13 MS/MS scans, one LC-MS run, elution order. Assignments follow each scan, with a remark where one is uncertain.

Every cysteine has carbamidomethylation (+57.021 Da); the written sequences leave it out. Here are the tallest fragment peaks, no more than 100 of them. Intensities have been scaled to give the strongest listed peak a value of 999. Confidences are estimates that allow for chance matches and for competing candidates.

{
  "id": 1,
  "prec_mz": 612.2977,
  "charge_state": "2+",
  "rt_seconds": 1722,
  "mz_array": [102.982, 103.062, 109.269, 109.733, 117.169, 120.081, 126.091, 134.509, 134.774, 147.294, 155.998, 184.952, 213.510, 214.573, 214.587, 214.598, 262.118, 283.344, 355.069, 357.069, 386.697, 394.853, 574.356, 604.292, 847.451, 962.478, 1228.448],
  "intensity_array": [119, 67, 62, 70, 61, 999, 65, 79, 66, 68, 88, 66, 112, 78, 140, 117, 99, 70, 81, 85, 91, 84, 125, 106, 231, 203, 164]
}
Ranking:
- FNDGTDEKK(+42.01)K, probability 0.45
- FNDGTDEK(+42.01)KK, probability 0.40
- FNDGTDEKKK(+42.01), probability 0.05
Localization is not certain.
Protein: ATP synthase F(1) complex subunit alpha, mitochondrial (Atp5f1a, Q03265)
Ions assigned (top candidate):
y4: 574.36
y7: 847.45
y8: 962.48
b2: 262.12
F immonium: 120.08
K(ac)-NH3 immonium: 126.09

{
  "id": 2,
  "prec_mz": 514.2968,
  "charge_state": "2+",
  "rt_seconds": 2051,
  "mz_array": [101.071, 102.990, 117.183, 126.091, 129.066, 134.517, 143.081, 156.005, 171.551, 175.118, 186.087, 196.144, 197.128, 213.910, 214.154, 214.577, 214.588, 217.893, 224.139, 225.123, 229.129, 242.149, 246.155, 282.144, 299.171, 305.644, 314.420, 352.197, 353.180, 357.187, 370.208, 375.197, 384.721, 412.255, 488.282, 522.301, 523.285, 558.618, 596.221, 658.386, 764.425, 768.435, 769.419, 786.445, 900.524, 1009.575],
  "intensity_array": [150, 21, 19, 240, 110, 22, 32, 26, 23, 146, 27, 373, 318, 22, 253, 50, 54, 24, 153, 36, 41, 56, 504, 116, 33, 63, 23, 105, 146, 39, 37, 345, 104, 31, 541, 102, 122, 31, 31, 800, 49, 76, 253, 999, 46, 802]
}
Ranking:
- QIQK(+42.01)LEAR, probability 0.50
- QLQK(+42.01)LEAR, probability 0.50
The sequence fits with Ile and with Leu.
Ions assigned (top candidate):
y1: 175.12
y2: 246.16
y3: 375.20
y4: 488.28
y5: 658.39
y6: 786.45
b2: 242.15
b3: 370.21
y2-NH3: 229.13
y3-H2O: 357.19
y6-H2O: 768.44
y6-NH3: 769.42
y6-H2O++: 384.72
b2-H2O: 224.14
b2-NH3: 225.12
b3-H2O: 352.20
b3-NH3: 353.18
b4-H2O: 522.30
b4-NH3: 523.29
b6-H2O: 764.43
a1: 101.07
a2: 214.15
int(QK(+42.01)): 299.17
int(IQK(+42.01)): 412.26
K(ac)-NH3 immonium: 126.09

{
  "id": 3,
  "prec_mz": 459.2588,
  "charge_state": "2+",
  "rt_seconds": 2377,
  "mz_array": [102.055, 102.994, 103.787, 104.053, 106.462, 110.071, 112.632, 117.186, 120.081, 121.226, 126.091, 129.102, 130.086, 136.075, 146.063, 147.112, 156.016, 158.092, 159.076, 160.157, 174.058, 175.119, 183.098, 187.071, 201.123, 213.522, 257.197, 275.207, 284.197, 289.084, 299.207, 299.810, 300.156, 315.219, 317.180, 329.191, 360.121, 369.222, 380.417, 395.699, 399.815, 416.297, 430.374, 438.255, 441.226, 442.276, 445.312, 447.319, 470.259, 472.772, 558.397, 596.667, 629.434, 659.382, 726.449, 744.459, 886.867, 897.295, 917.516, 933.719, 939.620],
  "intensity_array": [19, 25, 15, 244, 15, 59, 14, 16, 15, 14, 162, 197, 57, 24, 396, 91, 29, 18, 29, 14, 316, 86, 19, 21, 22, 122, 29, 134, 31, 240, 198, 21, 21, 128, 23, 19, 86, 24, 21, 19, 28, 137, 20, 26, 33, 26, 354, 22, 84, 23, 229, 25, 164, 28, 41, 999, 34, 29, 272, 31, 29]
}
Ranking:
- (+42.01)-MDAIK(+42.01)KK, probability 0.98
Elemental formula: C40H72N10O12S
Mass error: -2.3 ppm
Matched intensity: 80%
Backbone bonds with an ion: 6 of 6
Residues the ladder does not order: none
Ions assigned:
y1: 147.11
y2: 275.21
y3: 445.31
y4: 558.40
y5: 629.43
y5++: 315.22
y6: 744.46
b1: 174.06
b2: 289.08
b3: 360.12
y1-H2O: 129.10
y1-NH3: 130.09
y2-H2O: 257.20
y6-H2O: 726.45
a1: 146.06
p: 917.52
int(DA-CO): 159.08
int(DA): 187.07
int(IK(+42.01)): 284.20
int(K(+42.01)K): 299.21
int(DAI): 300.16
int(DAIK(+42.01)): 470.26
M immonium: 104.05
K(ac)-NH3 immonium: 126.09

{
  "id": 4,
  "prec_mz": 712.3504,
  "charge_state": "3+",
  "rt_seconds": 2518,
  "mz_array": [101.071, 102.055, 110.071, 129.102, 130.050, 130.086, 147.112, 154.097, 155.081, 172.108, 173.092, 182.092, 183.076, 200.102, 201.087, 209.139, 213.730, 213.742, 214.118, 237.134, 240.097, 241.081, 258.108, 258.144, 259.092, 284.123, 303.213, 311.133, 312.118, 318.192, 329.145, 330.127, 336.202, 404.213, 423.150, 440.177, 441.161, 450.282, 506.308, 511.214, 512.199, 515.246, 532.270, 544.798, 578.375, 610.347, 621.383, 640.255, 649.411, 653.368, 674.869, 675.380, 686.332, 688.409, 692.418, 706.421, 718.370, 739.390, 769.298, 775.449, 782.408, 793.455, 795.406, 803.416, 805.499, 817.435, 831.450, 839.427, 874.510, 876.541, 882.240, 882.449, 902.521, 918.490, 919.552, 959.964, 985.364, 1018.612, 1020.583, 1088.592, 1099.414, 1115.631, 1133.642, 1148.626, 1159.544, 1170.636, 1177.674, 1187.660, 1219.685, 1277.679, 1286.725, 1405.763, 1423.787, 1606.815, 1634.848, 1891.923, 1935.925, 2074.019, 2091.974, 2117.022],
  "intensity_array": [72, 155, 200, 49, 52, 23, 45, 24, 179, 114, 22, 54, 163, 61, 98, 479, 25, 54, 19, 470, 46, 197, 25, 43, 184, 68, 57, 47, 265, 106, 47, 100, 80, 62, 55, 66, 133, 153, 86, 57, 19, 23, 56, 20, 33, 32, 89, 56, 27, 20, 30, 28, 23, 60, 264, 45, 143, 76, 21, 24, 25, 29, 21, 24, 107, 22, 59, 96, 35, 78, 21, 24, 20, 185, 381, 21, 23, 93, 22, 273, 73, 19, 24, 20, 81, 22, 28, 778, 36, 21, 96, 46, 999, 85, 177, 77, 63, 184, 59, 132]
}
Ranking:
- QAEEAEEQANTNLSK(+42.01)FRK, probability 0.99
Elemental formula: C89H143N27O34
Mass error: +0.1 ppm
Matched intensity: 20%
Backbone bonds with an ion: 9 of 17
Residues the ladder does not order: Q1-A2, Q8-K15
Ions assigned:
y1: 147.11
y2: 303.21
y3: 450.28
y11++: 674.87
y12++: 739.39
y13: 1606.82
y14++: 839.43
y16: 1935.93
b2: 200.10
b3: 329.15
y1-H2O: 129.10
y1-NH3: 130.09
y16-NH3++: 959.96
b2-H2O: 182.09
b2-NH3: 183.08
b3-H2O: 311.13
b3-NH3: 312.12
b4-H2O: 440.18
b4-NH3: 441.16
b5-H2O: 511.21
b5-NH3: 512.20
b6-H2O: 640.26
b7-H2O: 769.30
a1: 101.07
a2: 172.11
E immonium: 102.06

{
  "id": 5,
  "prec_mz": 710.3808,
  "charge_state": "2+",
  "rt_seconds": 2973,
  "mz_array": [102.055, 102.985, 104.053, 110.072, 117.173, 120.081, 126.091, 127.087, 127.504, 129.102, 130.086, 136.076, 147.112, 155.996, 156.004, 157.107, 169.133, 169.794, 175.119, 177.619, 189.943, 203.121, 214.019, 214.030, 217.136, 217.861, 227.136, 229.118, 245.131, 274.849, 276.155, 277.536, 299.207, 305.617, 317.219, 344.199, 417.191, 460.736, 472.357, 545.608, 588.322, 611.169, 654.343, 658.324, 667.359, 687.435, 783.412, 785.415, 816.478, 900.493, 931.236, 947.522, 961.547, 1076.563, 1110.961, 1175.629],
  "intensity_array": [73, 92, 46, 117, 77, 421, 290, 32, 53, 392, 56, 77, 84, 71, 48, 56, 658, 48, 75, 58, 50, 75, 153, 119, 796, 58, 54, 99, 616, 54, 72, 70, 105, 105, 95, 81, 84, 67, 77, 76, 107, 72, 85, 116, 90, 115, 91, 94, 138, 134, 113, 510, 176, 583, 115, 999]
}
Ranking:
- LMVEMEK(+42.01)KLEK, probability 0.55
- LMVEMEKK(+42.01)LEK, probability 0.40
Localization is not certain.
Protein: Creatine kinase M-type (Ckm, P07310)
Ions assigned (top candidate):
y1: 147.11
y2: 276.16
y5: 687.44
y6: 816.48
y7: 947.52
y8: 1076.56
y9: 1175.63
y9++: 588.32
b2: 245.13
b3: 344.20
y1-H2O: 129.10
y1-NH3: 130.09
a2: 217.14
int(VE): 229.12
int(K(+42.01)K): 299.21
E immonium: 102.06
M immonium: 104.05
K(ac)-NH3 immonium: 126.09

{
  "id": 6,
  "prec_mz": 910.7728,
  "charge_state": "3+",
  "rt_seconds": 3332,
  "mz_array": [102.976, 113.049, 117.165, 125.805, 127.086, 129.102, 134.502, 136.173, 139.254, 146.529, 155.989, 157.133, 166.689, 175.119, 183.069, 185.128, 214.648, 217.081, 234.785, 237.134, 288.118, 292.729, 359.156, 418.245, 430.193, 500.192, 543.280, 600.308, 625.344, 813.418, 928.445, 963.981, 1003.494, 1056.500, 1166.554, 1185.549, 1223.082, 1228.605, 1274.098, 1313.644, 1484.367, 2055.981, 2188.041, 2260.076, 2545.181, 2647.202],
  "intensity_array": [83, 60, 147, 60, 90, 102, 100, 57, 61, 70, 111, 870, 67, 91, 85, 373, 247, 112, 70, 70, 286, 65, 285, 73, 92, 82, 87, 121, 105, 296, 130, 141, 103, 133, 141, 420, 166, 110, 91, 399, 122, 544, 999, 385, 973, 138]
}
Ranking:
- AITDAAMMAEELK(+42.01)KEQDTSAHLER, probability 0.90
Elemental formula: C113H188N32O42S2
Mass error: -1.3 ppm
Matched intensity: 50%
Backbone bonds with an ion: 10 of 23
Residues the ladder does not order: A1-I2, D4-A6, M7-K13, T18-S19, A20-E23
Ions assigned:
y1: 175.12
y5: 625.34
y7: 813.42
y8: 928.45
y9: 1056.50
y10: 1185.55
y11: 1313.64
y18: 2188.04
y21++: 1223.08
b2: 185.13
b6: 543.28
a2: 157.13
int(TD): 217.08
int(TDA): 288.12
int(TDAA): 359.16

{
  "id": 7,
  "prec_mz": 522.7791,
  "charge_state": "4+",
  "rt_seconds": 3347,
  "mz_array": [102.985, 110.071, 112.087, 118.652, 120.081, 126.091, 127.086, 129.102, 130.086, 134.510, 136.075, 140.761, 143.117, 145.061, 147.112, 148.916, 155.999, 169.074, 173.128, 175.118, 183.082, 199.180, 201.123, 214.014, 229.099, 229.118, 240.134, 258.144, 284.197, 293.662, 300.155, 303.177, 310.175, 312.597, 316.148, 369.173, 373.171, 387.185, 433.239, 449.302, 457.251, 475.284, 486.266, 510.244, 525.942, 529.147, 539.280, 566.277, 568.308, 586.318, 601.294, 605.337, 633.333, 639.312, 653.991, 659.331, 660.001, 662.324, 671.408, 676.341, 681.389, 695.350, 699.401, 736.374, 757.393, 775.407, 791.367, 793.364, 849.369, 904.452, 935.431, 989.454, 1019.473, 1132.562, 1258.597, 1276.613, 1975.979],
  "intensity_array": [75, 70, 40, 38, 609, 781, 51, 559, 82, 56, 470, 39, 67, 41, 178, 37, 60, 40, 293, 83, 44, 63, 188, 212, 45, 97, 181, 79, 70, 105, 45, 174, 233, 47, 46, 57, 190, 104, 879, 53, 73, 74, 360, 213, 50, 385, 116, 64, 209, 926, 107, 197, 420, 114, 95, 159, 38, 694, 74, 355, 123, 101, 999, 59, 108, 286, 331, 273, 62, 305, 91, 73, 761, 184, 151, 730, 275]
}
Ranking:
- KASEK(+42.01)LLGSIDIDHTQYK, probability 0.90
- K(+42.01)ASEKLLGSIDIDHTQYK, probability 0.05
Localization is not certain.
Elemental formula: C92H150N24O31
Mass error: -1.2 ppm
Matched intensity: 61%
Backbone bonds with an ion: 11 of 17
Residues the ladder does not order: K1-K5, G8-S9, T15-Q16
Ions assigned (top candidate):
y1: 147.11
y2: 310.18
y4: 539.28
y5: 676.34
y6: 791.37
y7: 904.45
y8: 1019.47
y8++: 510.24
y9: 1132.56
y11: 1276.61
y12++: 695.35
b5: 586.32
b5++: 293.66
b6: 699.40
b14++: 775.41
y1-H2O: 129.10
y1-NH3: 130.09
y6-H2O++: 387.19
y10-H2O++: 601.29
y11-H2O: 1258.60
b5-H2O: 568.31
b6-H2O: 681.39
a6: 671.41
int(GS): 145.06
int(SI-CO): 173.13
int(SI): 201.12
int(ID): 229.12
int(LGS-H2O): 240.13
int(LGS): 258.14
int(K(+42.01)L): 284.20
int(EK(+42.01)): 300.16
int(SID): 316.15
int(GSID): 373.17
H immonium: 110.07
K(ac)-NH3 immonium: 126.09
Y immonium: 136.08
K(ac) immonium: 143.12

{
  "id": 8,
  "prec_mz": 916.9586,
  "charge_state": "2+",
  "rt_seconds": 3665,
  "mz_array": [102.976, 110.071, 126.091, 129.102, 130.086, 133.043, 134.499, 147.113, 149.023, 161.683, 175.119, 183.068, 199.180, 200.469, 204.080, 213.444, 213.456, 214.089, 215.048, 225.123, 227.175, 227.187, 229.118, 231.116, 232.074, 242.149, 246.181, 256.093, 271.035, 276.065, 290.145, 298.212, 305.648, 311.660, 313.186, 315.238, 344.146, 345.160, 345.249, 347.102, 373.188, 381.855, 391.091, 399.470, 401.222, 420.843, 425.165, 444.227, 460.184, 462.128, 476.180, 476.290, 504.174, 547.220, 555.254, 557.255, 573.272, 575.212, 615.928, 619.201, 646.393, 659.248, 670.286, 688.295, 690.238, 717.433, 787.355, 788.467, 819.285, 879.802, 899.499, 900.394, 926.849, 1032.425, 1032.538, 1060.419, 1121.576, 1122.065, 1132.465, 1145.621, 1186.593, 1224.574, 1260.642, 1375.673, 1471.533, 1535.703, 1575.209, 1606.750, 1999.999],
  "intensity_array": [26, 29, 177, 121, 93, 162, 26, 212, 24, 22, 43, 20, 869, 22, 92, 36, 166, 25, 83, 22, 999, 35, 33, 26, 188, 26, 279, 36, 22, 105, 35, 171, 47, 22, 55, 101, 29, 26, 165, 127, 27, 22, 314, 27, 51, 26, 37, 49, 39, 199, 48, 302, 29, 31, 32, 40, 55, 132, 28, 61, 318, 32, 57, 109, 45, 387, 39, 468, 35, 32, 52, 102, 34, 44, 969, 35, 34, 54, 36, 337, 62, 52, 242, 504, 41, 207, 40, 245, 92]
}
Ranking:
- ILACDDLDEAAK(+42.01)MVVK, probability 0.99
Elemental formula: C78H133N19O27S2
Mass error: -1.8 ppm
Matched intensity: 81%
Backbone bonds with an ion: 13 of 15
Protein: Succinate--CoA ligase [ADP-forming] subunit beta, mitochondrial (Sucla2, Q9Z2I9)
Residues the ladder does not order: D8-E9
Ions assigned:
y1: 147.11
y2: 246.18
y3: 345.25
y4: 476.29
y5: 646.39
y6: 717.43
y7: 788.47
y9: 1032.54
y10: 1145.62
y11: 1260.64
y12: 1375.67
y13: 1535.70
y14: 1606.75
b2: 227.18
b3: 298.21
b5: 573.27
b6: 688.30
y1-H2O: 129.10
y1-NH3: 130.09
y8-H2O: 899.50
b5-H2O: 555.25
b6-H2O: 670.29
a2: 199.18
int(AC-CO): 204.08
int(DL): 229.12
int(MV): 231.12
int(AC): 232.07
int(AK(+42.01)): 242.15
int(CD): 276.07
int(AAK(+42.01)): 313.19
int(DDL): 344.15
int(LAC): 345.16
int(ACD): 347.10
int(AK(+42.01)M): 373.19
int(CDD): 391.09
int(K(+42.01)MV): 401.22
int(AAK(+42.01)M): 444.23
int(LACD): 460.18
int(ACDD): 462.13
int(CDDL): 504.17
K(ac)-NH3 immonium: 126.09
C(cam) immonium: 133.04

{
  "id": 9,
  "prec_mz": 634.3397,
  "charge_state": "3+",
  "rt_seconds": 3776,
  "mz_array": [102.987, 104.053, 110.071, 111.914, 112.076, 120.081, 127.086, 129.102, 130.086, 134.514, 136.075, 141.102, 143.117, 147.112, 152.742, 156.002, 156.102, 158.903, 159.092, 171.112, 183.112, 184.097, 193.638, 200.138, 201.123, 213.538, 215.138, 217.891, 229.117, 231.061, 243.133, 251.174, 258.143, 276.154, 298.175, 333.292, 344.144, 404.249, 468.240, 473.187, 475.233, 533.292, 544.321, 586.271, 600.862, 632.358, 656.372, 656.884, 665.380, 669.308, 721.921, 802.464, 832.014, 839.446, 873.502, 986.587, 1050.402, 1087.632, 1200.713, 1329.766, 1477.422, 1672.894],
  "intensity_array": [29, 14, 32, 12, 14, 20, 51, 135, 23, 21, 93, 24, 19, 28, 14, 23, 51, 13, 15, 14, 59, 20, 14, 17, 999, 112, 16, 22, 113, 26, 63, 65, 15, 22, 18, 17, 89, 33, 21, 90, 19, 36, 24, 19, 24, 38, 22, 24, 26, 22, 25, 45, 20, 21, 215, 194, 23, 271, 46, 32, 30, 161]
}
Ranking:
- DIDDLELTLAK(+42.01)VEKEK, probability 0.99
Elemental formula: C83H141N19O31
Mass error: -3.6 ppm
Matched intensity: 74%
Backbone bonds with an ion: 14 of 15
Residues the ladder does not order: D1-I2
Ions assigned:
y1: 147.11
y2: 276.15
y3: 404.25
y4: 533.29
y5: 632.36
y6: 802.46
y7: 873.50
y8: 986.59
y9: 1087.63
y9++: 544.32
y10: 1200.71
y10++: 600.86
y11: 1329.77
y11++: 665.38
y12++: 721.92
y14: 1672.89
b2: 229.12
b3: 344.14
y1-H2O: 129.10
y1-NH3: 130.09
y2-H2O: 258.14
y11-H2O++: 656.37
a2: 201.12
int(LT): 215.14
int(DD): 231.06
int(LE): 243.13
int(DDLE): 473.19
K(ac) immonium: 143.12

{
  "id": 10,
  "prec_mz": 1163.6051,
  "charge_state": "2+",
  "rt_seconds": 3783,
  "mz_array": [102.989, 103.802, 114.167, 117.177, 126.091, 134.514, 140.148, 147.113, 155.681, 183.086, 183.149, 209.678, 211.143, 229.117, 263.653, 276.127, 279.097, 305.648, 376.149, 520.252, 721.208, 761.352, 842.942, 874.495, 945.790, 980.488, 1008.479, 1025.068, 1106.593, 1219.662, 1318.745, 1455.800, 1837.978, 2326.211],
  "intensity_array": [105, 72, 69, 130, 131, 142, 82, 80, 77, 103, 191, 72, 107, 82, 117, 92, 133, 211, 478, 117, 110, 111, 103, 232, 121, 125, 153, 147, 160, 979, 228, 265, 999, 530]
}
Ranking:
- DYPLPDVAHVTMLSASQK(+42.01)ALK, probability 0.85
- none of these, probability 0.15
Elemental formula: C104H168N26O32S
Mass error: -3.5 ppm
Matched intensity: 69%
Backbone bonds with an ion: 8 of 20
Protein: Cytochrome c oxidase subunit 4 isoform 1, mitochondrial (Cox4i1, P19783)
Residues the ladder does not order: D1-Y2, P5-A8, T11-L13, S14-L20
Ions assigned:
y1: 147.11
y8: 874.50
y11: 1219.66
y12: 1318.75
y13: 1455.80
y17: 1837.98
b2: 279.10
b3: 376.15
b9: 1008.48
a9: 980.49
p: 2326.21
int(PL-CO): 183.15
int(PL): 211.14
int(PDVAH): 520.25
K(ac)-NH3 immonium: 126.09

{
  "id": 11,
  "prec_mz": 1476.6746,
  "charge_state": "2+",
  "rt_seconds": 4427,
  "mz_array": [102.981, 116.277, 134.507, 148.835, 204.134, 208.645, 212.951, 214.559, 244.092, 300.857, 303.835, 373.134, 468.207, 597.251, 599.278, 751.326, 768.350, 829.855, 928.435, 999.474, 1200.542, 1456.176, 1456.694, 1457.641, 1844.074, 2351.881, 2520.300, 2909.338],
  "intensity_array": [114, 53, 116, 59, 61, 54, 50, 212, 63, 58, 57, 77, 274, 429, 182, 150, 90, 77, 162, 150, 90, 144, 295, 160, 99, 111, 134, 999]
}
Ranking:
- (-17.03)-QIDQEK(+42.01)SELQASLEEAEASLEHEEGK, probability 0.90
Elemental formula: C123H194N32O52
Mass error: -5.9 ppm
Matched intensity: 33%
Backbone bonds with an ion: 7 of 25
Protein: Myosin-4 (Myh4, Q5SX39)
Residues the ladder does not order: Q1-Q4, K6-L13, E14-E17, S19-E21, H22-E24, G25-K26
Ions assigned:
y2: 204.13
y5: 599.28
y8: 928.44
y9: 999.47
y13: 1457.64
b4: 468.21
b5: 597.25
int(DQE): 373.13

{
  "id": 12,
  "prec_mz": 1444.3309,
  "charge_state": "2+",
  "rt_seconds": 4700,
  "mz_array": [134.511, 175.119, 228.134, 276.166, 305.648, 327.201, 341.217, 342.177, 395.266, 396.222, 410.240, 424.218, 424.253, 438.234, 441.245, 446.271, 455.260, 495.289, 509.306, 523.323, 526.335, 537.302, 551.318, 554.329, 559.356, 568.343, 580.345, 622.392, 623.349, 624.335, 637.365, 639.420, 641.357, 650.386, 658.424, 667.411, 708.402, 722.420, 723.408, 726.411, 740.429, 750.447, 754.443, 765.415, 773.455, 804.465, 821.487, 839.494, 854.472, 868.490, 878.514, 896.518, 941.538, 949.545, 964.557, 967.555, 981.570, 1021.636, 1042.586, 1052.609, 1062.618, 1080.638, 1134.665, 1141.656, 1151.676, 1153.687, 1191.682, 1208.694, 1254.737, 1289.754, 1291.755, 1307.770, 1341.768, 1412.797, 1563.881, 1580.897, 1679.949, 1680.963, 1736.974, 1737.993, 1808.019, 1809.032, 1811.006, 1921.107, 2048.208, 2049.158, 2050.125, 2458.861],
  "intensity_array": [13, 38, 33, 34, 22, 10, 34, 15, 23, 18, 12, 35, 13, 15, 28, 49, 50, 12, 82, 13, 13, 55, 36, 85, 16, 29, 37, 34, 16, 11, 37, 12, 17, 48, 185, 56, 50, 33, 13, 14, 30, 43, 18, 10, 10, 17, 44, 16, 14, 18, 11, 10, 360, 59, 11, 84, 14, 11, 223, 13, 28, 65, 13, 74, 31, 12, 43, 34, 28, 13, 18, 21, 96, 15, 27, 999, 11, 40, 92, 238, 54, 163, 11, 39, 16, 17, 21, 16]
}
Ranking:
- VGGINLLTAGALAGVPAASLVTPADVIK(+42.01)TR, probability 0.99
Elemental formula: C129H223N35O39
Mass error: -2.4 ppm
Matched intensity: 70%
Backbone bonds with an ion: 23 of 29
Protein: Electrogenic aspartate/glutamate antiporter SLC25A12, mitochondrial (Slc25a12, Q8BH59)
Residues the ladder does not order: V1-I4, T8-A9, P16-A17, P23-A24
Ions assigned:
y1: 175.12
y2: 276.17
y3: 446.27
y4: 559.36
y5: 658.42
y6: 773.46
y8: 941.54
y9: 1042.59
y10: 1141.66
y11: 1254.74
y12: 1341.77
y13: 1412.80
y15: 1580.90
y17: 1736.97
y18: 1808.02
y19: 1921.11
y21: 2049.16
b4: 327.20
b5: 441.25
b6: 554.33
b7: 667.41
b9: 839.49
b10: 896.52
b11: 967.56
b12: 1080.64
b13: 1151.68
b14: 1208.69
b15: 1307.77
y15-NH3: 1563.88
b5-NH3: 424.22
b6-NH3: 537.30
b7-NH3: 650.39
b8-H2O: 750.45
b9-H2O: 821.49
b10-H2O: 878.51
b11-H2O: 949.55
b12-H2O: 1062.62
b15-H2O: 1289.75
a6: 526.34
a7: 639.42
int(IN): 228.13
int(INL): 341.22
int(GGIN): 342.18

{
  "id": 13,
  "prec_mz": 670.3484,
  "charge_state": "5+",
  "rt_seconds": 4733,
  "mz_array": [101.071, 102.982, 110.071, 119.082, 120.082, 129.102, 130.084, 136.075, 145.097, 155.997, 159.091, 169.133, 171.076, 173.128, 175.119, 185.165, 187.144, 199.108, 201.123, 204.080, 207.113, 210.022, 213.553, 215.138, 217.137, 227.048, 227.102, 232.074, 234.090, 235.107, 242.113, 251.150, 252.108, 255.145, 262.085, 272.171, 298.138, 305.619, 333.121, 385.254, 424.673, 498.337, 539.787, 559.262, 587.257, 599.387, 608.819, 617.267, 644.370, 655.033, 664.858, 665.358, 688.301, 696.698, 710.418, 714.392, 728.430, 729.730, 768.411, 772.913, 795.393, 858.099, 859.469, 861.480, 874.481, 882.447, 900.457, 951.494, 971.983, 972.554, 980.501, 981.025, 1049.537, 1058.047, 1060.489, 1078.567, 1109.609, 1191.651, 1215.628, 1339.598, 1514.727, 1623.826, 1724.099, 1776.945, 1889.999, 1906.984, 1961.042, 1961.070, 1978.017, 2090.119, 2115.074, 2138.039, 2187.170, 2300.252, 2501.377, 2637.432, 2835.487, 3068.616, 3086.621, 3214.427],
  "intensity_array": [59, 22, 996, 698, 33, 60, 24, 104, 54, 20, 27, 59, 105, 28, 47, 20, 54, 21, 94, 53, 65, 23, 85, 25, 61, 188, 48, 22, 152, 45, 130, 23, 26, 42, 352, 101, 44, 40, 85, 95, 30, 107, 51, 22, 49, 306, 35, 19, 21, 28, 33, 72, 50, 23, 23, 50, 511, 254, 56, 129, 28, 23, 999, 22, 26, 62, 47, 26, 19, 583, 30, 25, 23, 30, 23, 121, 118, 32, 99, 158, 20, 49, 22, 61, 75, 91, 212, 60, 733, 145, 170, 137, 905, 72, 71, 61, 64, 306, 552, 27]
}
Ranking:
- TCAYTNHTVLPEALERWPVHLMETLLPR, probability 0.90
Elemental formula: C150H235N41O42S2
Mass error: +3.0 ppm
Matched intensity: 63%
Backbone bonds with an ion: 19 of 27
Protein: Glycogen phosphorylase, muscle form (Pygm, Q9WUB3)
Residues the ladder does not order: Y4-N6, T8-V9, A13-L14, E15-V19
Ions assigned:
y1: 175.12
y2: 272.17
y3: 385.25
y4: 498.34
y5: 599.39
y6: 728.43
y7: 859.47
y8: 972.55
y9: 1109.61
y14: 1776.95
y16: 1961.07
y17: 2090.12
y18: 2187.17
y18+++: 729.73
y19: 2300.25
y22: 2637.43
y26: 3086.62
y27++: 1623.83
b2: 262.09
b3: 333.12
b7++: 424.67
y2-NH3: 255.15
y6-H2O: 710.42
y10-NH3: 1191.65
y11-H2O++: 644.37
y24-NH3: 2835.49
y26-H2O: 3068.62
a2: 234.09
int(TV-CO): 173.13
int(TL-CO): 187.14
int(PE-CO): 199.11
int(TV): 201.12
int(CA-CO): 204.08
int(AY-CO): 207.11
int(TL): 215.14
int(PE): 227.10
int(CA): 232.07
int(AY): 235.11
int(HL): 251.15
int(NH): 252.11
int(PEA): 298.14
H immonium: 110.07
Y immonium: 136.08
W immonium: 159.09

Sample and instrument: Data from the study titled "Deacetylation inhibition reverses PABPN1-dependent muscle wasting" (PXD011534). Sample species: Mus musculus. Recorded for this sample: genotype: PABPN1 knockdown (shRNA); extract: acetyl-lysine peptide enrichment. Digested with trypsin. Acquisition instrument: Q Exactive.